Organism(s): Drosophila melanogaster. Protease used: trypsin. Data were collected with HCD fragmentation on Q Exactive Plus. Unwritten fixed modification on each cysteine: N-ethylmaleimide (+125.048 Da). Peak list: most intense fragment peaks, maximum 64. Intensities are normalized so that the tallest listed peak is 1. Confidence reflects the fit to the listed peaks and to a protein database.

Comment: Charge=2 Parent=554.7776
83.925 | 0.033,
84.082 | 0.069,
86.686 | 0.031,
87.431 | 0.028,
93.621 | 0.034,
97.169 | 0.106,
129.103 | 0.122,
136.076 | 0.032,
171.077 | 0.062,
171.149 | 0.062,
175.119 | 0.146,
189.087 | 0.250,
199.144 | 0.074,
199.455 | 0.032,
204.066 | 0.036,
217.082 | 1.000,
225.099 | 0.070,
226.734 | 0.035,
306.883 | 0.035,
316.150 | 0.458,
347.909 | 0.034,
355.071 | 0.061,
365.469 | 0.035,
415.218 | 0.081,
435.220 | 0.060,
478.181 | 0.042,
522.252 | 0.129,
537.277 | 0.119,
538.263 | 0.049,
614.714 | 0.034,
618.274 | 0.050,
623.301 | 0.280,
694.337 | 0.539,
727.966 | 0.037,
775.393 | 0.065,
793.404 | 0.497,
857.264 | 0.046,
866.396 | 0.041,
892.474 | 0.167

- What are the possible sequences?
  SEVVATSSNSK
Chance of being right: 99%
Next best: none in contention

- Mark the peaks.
  435.220 → y4
522.252 → y5 +S
623.301 → y6 +T
694.337 → y7 +A
793.404 → y8 +V
892.474 → y9 +V
217.082 → b2 +SE
316.150 → b3 +V
415.218 → b4 +V
129.103 → y1-H2O
775.393 → y8-H2O
189.087 → a2
171.149 → int(VV-CO)
199.144 → int(VV)
84.082 → immonium K-NH3

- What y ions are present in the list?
  y4, y5, y6, y7, y8 and y9.

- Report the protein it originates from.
  Chromatin-remodeling complex ATPase chain Iswi (Iswi, Q24368), residues 1013 to 1023.